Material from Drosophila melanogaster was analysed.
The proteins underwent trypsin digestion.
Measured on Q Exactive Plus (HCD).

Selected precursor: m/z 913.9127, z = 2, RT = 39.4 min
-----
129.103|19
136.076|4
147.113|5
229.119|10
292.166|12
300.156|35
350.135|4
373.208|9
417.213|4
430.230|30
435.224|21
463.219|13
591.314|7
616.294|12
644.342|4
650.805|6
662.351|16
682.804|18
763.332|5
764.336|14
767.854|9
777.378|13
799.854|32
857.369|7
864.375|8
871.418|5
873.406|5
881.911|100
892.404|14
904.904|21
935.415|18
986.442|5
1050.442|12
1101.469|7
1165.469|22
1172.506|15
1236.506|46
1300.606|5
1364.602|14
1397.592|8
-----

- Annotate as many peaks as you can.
  m/z 881.911: precursor-CH4SO²⁺
m/z 1236.506: y12
m/z 300.156: b3
m/z 799.854: y15²⁺
m/z 430.230: y4
m/z 1165.469: y11
m/z 435.224: a4
m/z 904.904: precursor-H2O²⁺
m/z 129.103: y1-H2O
m/z 682.804: y13²⁺
m/z 935.415: y9
m/z 662.351: b6
m/z 1172.506: y12-CH4SO
m/z 1364.602: y13
m/z 764.336: y14²⁺
m/z 892.404: b8
m/z 777.378: b7
m/z 463.219: b4
m/z 1050.442: y10
m/z 292.166: int(YK)
m/z 616.294: y6
m/z 229.119: b2
m/z 373.208: y3
m/z 767.854: y15-CH4SO²⁺
m/z 1397.592: b13
m/z 864.375: y8
m/z 1101.469: y11-CH4SO
m/z 591.314: b5
m/z 857.369: y16²⁺
m/z 650.805: y13-CH4SO²⁺
m/z 871.418: y9-CH4SO
m/z 1300.606: y13-CH4SO
m/z 147.113: y1
m/z 986.442: y10-CH4SO
m/z 763.332: y7
m/z 136.076: immonium Y
m/z 350.135: int(DAY)
m/z 644.342: b6-H2O

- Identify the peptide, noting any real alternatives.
  LDAYKADDATM[Oxidation]GEGPEK, probability 99%

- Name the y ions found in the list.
  y1, y3, y4, y6, y7, y8, y9, y10, y11, y12, y13, y14, y15 and y16.